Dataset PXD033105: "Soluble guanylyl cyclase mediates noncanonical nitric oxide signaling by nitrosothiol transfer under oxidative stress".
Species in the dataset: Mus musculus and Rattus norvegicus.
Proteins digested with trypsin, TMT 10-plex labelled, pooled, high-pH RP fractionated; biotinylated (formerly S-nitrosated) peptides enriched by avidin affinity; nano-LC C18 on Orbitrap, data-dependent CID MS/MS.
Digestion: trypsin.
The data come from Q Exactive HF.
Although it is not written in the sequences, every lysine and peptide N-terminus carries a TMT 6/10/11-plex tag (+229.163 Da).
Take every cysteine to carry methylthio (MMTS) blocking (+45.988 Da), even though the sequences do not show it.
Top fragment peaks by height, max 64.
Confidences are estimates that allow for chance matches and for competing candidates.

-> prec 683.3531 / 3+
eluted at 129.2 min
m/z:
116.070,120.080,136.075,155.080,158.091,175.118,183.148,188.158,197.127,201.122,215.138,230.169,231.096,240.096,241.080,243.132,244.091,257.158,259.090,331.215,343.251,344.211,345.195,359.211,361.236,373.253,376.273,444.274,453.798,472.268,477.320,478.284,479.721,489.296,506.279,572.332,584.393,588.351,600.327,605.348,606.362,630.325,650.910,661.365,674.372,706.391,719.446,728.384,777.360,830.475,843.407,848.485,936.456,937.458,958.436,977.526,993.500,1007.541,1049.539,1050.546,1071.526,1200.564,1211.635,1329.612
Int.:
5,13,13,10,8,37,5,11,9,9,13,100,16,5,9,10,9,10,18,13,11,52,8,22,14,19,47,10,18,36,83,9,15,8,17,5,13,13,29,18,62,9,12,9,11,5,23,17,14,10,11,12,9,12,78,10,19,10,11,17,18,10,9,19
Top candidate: NQQQDDIEELETK
P(correct): 0.99
Lower-ranked matches: none close
Modifications: only the fixed ones
Precursor error: -4.9 ppm
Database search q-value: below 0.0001
Measured neutral mass: 2047.037 Da
Order not shown by the fragments: none
Identified fragments: 215.138 (int(IE-CO)), 230.169 (tag ion), 231.096 (int(ET)), 241.080 (int(EE-H2O)), 243.132 (int(IE)), 244.091 (int(QD)), 259.090 (int(EE)), 344.211 (b1), 376.273 (y1), 444.274 (a2), 472.268 (b2), 477.320 (y2), 572.332 (a3), 588.351 (y3-H2O), 600.327 (b3), 606.362 (y3), 719.446 (y4), 728.384 (b4), 830.475 (y5-H2O), 843.407 (b5), 848.485 (y5), 958.436 (b6), 977.526 (y6), 1071.526 (b7), 1200.564 (b8), 1329.612 (b9)